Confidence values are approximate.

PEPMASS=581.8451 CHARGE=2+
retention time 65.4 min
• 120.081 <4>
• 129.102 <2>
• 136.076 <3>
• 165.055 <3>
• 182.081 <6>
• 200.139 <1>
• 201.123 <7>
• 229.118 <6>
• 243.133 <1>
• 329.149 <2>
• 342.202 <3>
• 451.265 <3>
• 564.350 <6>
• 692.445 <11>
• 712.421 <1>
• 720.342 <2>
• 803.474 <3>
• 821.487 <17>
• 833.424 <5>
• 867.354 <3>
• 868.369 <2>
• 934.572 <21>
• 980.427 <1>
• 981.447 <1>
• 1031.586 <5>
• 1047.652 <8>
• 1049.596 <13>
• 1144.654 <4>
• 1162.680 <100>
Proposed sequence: DIIEKLRIY
Certainty: low
Competing matches: DLLEKIYRL [low]
Interpreted peaks (best match):
182.081: y(1)
451.265: y(3)
564.350: y(4)
692.445: y(5)
821.487: y(6)
934.572: y(7)
1047.652: y(8)
229.118: b(2)
342.202: b(3)
712.421: b(6)
803.474: y(6)-H2O
201.123: a(2)
1162.680: parent
136.076: imm Y

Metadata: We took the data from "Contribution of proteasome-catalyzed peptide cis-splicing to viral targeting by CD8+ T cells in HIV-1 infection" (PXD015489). Source organism: Homo sapiens. The sample: strain: C8166; material: T cell line cells; treatment: uninfected; extract: HLA class I-bound peptides (W6/32 immunoprecipitation). The experiment did not involve protease digestion of the sample. Source instrument: Orbitrap Fusion Lumos.